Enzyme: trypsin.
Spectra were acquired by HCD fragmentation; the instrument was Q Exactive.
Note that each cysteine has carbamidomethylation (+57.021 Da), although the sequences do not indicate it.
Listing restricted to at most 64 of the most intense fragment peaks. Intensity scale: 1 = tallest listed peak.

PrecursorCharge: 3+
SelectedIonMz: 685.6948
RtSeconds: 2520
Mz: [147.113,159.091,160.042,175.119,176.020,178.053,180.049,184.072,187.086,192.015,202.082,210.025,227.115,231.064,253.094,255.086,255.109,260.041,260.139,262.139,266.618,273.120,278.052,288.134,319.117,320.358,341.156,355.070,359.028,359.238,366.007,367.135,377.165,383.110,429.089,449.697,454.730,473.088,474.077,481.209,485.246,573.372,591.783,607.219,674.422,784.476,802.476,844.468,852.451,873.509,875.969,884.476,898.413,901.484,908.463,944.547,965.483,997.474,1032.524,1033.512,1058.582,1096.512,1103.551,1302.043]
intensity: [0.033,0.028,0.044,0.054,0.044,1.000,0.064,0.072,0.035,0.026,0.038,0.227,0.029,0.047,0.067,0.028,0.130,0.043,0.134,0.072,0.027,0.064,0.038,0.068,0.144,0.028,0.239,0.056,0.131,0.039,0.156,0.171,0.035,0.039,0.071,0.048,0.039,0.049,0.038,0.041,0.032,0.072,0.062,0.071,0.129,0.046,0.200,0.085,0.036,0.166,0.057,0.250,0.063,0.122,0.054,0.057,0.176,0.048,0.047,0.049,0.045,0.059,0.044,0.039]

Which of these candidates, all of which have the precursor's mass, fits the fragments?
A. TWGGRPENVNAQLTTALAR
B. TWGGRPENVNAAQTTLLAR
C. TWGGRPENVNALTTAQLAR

B fits best. Count of matched b and y ions: 10 for A, 13 for B and 10 for C.

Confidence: secure, 99%
Annotation: 175.119 is y1, 359.238 is y3, 573.372 is y5, 674.422 is y6, 802.476 is y7, 873.509 is y8, 944.547 is y9, 1058.582 is y10, 884.476 is y17^2+, 288.134 is b2, 898.413 is b8, 997.474 is b9, 591.783 is b11^2+, 784.476 is y7-H2O, 875.969 is y17-NH3^2+, 260.139 is a2, 159.091 is immonium W